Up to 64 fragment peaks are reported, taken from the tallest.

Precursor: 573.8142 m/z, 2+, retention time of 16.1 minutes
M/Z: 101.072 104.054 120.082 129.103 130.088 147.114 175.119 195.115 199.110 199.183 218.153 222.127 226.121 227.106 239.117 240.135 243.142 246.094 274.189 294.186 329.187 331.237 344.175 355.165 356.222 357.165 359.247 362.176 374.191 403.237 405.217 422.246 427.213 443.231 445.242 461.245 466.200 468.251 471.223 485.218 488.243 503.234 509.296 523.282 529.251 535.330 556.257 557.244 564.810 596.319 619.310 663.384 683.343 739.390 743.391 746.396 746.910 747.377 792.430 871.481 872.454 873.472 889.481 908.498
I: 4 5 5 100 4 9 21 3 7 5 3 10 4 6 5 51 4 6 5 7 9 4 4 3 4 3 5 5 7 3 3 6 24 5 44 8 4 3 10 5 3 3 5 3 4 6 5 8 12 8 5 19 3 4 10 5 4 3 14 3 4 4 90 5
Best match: EKPEGALQFK (confidence 0.99)
Modifications: none | Calculated monoisotopic mass: 1145.6081 Da | Explained intensity: 62% | Cleavages seen: 8 of 9 | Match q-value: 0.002
Assigned peaks:
147.114: y1
294.186: y2
422.246: y3
535.330: y4
663.384: y6
792.430: y7
889.481: y8
445.242: y8++
509.296: y9++
129.103: y1-H2O
130.088: y1-NH3
405.217: y3-NH3
871.481: y8-H2O
872.454: y8-NH3
240.135: b2-H2O
564.810: parent-H2O++
199.110: int PE-CO
227.106: int PE
355.165: int PEGA
468.251: int PEGAL
101.072: immonium Q
120.082: immonium F

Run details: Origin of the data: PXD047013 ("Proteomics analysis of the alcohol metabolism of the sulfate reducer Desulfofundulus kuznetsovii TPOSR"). Organism of origin: Desulfofundulus sp. TPOSR. Digestion enzyme: trypsin. Spectra from Orbitrap Exploris 480, fragmentation method HCD.